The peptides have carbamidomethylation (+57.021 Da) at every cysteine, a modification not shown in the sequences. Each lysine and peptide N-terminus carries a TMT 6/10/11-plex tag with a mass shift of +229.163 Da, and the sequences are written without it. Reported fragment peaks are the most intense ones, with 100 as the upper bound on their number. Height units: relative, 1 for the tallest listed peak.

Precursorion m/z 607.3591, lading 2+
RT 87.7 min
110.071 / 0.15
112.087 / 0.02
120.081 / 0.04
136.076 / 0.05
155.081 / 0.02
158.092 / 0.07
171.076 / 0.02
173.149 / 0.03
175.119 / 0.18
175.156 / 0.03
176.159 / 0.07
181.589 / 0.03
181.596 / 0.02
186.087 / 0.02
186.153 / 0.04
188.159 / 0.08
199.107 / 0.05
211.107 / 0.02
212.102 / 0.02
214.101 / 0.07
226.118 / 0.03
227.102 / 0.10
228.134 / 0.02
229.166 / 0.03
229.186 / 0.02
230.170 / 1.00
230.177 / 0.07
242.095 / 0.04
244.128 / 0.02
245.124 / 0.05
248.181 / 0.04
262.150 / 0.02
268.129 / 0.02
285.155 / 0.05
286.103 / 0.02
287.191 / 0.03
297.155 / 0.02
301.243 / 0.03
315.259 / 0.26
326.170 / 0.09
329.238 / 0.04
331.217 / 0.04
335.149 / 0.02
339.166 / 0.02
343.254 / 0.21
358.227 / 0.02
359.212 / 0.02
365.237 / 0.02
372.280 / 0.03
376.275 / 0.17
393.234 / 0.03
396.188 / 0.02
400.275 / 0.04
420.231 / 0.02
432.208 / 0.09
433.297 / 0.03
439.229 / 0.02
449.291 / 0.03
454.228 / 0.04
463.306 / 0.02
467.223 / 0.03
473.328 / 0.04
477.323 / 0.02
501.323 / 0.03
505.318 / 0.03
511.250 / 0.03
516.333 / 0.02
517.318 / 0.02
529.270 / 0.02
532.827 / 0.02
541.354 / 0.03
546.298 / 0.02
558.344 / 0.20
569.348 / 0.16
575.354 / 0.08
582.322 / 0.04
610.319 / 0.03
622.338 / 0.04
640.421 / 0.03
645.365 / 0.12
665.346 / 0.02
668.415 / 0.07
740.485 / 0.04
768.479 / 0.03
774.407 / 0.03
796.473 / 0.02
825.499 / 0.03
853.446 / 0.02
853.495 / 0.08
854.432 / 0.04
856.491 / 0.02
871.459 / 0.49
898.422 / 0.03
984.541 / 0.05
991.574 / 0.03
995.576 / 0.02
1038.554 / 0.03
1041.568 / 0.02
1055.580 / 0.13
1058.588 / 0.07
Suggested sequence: LPEVQGVSR
Estimated probability: 0.99
PTMs: only the fixed ones; Molecular formula: C50[13C]4H93N14[15N]O16; Monoisotopic mass: 1212.7029 Da; Explained intensity: 53%; Bond coverage: 8 of 8; Order not fixed by the main ion series: none
Peaks accounted for: 175.119 [y(1)]; 262.150 [y(2)]; 546.298 [y(5)]; 645.365 [y(6)]; 774.407 [y(7)]; 871.459 [y(8)]; 343.254 [b(1)]; 569.348 [b(3)]; 668.415 [b(4)]; 796.473 [b(5)]; 853.495 [b(6)]; 158.092 [y(1)-NH3]; 245.124 [y(2)-NH3]; 529.270 [y(5)-NH3]; 853.446 [y(8)-H2O]; 854.432 [y(8)-NH3]; 315.259 [a(1)]; 541.354 [a(3)]; 640.421 [a(4)]; 768.479 [a(5)]; 825.499 [a(6)]; 226.118 [int. GVS-H2O]; 244.128 [int. GVS]; 285.155 [int. VQG]; 326.170 [int. PEV]; 454.228 [int. PEVQ]; 511.250 [int. PEVQG]; 610.319 [int. PEVQGV]; 112.087 [Imm-R-NH3]; 230.170 [tag ion]

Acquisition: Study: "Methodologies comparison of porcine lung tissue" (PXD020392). The sample was prepared from Sus scrofa domesticus. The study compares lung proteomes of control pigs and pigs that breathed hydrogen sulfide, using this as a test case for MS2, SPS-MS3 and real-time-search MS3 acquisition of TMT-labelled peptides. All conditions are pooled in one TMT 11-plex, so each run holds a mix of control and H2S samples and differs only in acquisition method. Experimental condition: material: lung tissue; tmt mix: control and hydrogen sulfide inhalation lung samples; fraction: fraction 4. The protein sample was treated with trypsin for digestion. Fragment spectra were generated by HCD and measured on Orbitrap Fusion Lumos.